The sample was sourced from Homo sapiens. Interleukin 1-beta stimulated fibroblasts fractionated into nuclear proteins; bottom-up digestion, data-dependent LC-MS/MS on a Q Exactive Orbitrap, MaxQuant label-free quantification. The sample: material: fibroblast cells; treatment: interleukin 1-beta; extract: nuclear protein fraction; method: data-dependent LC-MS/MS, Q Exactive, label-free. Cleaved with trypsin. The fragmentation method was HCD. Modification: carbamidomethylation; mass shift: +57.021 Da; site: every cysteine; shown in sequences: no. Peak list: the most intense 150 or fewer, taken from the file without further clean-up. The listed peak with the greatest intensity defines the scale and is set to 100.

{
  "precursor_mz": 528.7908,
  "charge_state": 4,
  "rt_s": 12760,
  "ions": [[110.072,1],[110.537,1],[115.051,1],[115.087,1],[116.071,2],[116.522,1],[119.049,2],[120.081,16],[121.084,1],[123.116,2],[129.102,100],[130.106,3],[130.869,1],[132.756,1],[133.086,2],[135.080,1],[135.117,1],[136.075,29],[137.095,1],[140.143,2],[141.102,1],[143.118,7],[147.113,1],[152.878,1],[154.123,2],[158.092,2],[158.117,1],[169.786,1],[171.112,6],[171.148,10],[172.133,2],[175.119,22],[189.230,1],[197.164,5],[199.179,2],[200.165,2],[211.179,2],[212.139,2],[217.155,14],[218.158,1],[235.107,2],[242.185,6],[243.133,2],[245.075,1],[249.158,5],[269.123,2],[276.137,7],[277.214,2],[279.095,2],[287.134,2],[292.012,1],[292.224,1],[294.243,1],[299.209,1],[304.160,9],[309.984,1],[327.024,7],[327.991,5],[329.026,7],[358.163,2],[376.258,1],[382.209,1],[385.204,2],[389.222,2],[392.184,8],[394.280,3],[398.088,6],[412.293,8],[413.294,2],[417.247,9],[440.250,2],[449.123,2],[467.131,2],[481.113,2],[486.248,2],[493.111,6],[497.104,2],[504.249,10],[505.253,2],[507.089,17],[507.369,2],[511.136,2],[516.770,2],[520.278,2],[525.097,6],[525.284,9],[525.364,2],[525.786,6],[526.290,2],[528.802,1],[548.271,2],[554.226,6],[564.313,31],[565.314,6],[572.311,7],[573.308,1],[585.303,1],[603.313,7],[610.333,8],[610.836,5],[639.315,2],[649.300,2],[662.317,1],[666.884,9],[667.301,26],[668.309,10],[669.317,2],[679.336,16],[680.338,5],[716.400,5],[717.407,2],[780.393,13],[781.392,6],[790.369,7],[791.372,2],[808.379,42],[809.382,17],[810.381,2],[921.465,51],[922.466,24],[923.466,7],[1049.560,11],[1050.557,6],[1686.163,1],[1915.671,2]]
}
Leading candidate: M(ox)KLDYILGLKIEDFLER (confidence 0.99)
Modified residues: oxidation on M1 | Formula: C97H158N22O28S | Mass error: +0.2 ppm | Intensity explained: 63% | Bond coverage: 14 of 16 | From protein: Small ribosomal subunit protein uS4 (RPS9, P46781) | Taxon: Homo sapiens | Neutral mass: 2111.134 Da
Interpreted peaks: 175.119 -> y1 | 304.160 -> y2 | 417.247 -> y3 | 564.313 -> y4 | 679.336 -> y5 | 808.379 -> y6 | 921.465 -> y7 | 1049.560 -> y8 | 525.284 -> y8^2+ | 610.333 -> y10^2+ | 666.884 -> y11^2+ | 276.137 -> b2 | 389.222 -> b3 | 504.249 -> b4 | 667.301 -> b5 | 780.393 -> b6 | 158.092 -> y1-NH3 | 287.134 -> y2-NH3 | 662.317 -> y5-NH3 | 790.369 -> y6-H2O | 516.770 -> y8-NH3^2+ | 212.139 -> b2-CH4SO | 440.250 -> b4-CH4SO | 603.313 -> b5-CH4SO | 649.300 -> b5-H2O | 716.400 -> b6-CH4SO | 639.315 -> a5 | 143.118 -> internal LG-CO | 171.112 -> internal LG | 242.185 -> internal KL | 243.133 -> internal IE | 245.075 -> internal ED | 279.095 -> internal DY | 299.209 -> internal GLK | 358.163 -> internal IED | 412.293 -> internal LGLK | 520.278 -> internal KLDY | 120.081 -> imm F | 136.075 -> imm Y | 121.084 -> imm F isotope | 413.294 -> internal LGLK isotope | 505.253 -> b4 isotope | 525.786 -> y8^2+ isotope | 526.290 -> y8^2+ 2nd isotope | 565.314 -> y4 isotope | 610.836 -> y10^2+ isotope | 668.309 -> b5 isotope | 669.317 -> b5 2nd isotope | 680.338 -> y5 isotope | 717.407 -> b6-CH4SO isotope | 781.392 -> b6 isotope | 791.372 -> y6-H2O isotope | 809.382 -> y6 isotope | 810.381 -> y6 2nd isotope | 922.466 -> y7 isotope | 923.466 -> y7 2nd isotope | 1050.557 -> y8 isotope